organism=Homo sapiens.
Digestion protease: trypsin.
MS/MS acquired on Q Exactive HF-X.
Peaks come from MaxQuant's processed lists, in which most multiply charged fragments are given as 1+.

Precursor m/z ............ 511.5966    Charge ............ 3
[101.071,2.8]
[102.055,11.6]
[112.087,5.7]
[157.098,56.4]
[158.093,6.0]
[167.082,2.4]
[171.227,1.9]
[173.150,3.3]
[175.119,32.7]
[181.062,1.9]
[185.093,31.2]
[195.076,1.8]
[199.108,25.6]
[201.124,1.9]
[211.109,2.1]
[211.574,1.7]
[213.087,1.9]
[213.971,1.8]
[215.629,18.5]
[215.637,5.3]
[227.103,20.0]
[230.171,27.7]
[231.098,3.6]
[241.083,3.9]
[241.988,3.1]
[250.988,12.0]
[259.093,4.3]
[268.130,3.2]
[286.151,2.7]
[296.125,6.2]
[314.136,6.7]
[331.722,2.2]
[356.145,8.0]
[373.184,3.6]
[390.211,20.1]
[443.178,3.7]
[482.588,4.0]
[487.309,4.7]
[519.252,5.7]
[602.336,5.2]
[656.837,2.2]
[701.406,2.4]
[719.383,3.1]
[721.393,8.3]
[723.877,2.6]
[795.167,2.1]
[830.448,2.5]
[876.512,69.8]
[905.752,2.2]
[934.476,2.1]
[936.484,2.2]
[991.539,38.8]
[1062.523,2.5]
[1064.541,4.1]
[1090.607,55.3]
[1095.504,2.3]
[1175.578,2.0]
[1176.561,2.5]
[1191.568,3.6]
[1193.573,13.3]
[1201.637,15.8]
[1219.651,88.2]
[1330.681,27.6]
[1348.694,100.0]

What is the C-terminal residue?
Arginine [R].

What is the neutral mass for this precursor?
It is 1531.768 Da, since (m/z − 1.00728) × 3 gives that value.

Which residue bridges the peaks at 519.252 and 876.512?
A residue mass of 357.258, that of lysine (K) with a TMT 6/10/11-plex tag, matches the observed gap of 357.260.

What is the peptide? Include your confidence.
* SPEEVDK(tmt)ESQR | 0.99

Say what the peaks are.
mz,ion
175.119,y(1)
390.211,y(3)
519.252,y(4)
876.512,y(5)
991.539,y(6)
1090.607,y(7)
1219.651,y(8)
1348.694,y(9)
482.588,y(10)+++
185.093,b(2)
314.136,b(3)
443.178,b(4)
158.093,y(1)-NH3
286.151,y(2)-NH3
373.184,y(3)-NH3
1201.637,y(8)-H2O
1330.681,y(9)-H2O
167.082,b(2)-H2O
296.125,b(3)-H2O
157.098,a(2)
199.108,internal-PE-CO
227.103,internal-PE
231.098,internal-EE-CO
241.083,internal-EE-H2O
259.093,internal-EE
356.145,internal-PEE
487.309,internal-K(tmt)E
602.336,internal-DK(tmt)E
701.406,internal-EVDK(tmt)
101.071,imm. Q
102.055,imm. E
112.087,imm. R-NH3
230.171,whole tag